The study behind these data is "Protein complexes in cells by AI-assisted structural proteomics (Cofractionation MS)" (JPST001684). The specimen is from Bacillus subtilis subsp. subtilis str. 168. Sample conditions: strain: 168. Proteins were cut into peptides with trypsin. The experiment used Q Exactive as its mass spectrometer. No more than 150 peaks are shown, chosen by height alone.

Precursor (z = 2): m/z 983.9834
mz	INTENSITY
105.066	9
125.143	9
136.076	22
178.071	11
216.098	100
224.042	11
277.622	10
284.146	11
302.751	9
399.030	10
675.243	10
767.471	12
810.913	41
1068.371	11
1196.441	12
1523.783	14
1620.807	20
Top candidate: SQMPPTYLFEQEELVR, probability 0.60
Neutral mass: 1965.952 Da
Identified fragments: 136.076 -> imm. Y, 216.098 -> b2, 810.913 -> y13++, 1523.783 -> y12, 1620.807 -> y13